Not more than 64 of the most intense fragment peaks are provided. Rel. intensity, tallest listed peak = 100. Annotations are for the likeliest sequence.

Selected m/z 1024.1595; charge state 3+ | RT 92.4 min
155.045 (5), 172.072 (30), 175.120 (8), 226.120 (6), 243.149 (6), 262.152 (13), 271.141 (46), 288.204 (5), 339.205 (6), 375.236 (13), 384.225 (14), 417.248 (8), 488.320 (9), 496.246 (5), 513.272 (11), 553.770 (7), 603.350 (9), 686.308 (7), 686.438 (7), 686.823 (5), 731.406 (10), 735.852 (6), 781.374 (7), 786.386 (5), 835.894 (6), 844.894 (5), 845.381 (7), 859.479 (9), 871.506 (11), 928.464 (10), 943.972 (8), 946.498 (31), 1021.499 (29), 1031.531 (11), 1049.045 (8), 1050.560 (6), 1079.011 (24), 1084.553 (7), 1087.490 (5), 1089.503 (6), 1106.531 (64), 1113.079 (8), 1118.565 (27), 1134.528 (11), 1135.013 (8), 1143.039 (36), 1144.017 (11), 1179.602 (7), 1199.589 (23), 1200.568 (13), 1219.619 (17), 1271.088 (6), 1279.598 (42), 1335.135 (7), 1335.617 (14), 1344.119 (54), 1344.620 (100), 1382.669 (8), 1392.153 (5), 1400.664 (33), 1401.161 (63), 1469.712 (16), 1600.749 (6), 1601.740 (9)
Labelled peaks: 1344.620 is y22++ isotope; 1106.531 is y9; 1401.161 is y23++ isotope; 1344.119 is y22++; 271.141 is b3; 1279.598 is y21++; 1143.039 is y19++; 1400.664 is y23++; 946.498 is y8; 172.072 is b2; 1021.499 is y17++; 1079.011 is y18++; 1199.589 is y20++; 1219.619 is y10; 1469.712 is y12; 1335.617 is y22-NH3++; 384.225 is b4; 375.236 is y3; 262.152 is y2; 1134.528 is y19-NH3++; 513.272 is b5; 731.406 is y6; 928.464 is y15++; 603.350 is y5; 1601.740 is b14; 488.320 is y4; 175.120 is y1; 1382.669 is y11; 553.770 is y9++; 243.149 is a3; 1600.749 is y13; 1271.088 is y21-NH3++; 835.894 is b15-H2O++; 735.852 is b13++; 1089.503 is y9-NH3; 786.386 is b7; 496.246 is b5-NH3; 844.894 is b15++; 155.045 is b2-NH3; 1392.153 is y23-NH3++
Peptide: GNVLEC[Carbamidomethyl]LQDGERVMSYIC[Carbamidomethyl]SQQDILSR, probability 0.99
PTMs: carbamidomethylation on C6 and carbamidomethylation on C18 | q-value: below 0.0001 | Measured neutral mass: 3069.457 Da | Residues the ladder does not order: G1-N2, G10-E11, R12-V13, S19-Q20

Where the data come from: Proteolysis was carried out with trypsin. These are HCD spectra acquired on Orbitrap Fusion Lumos.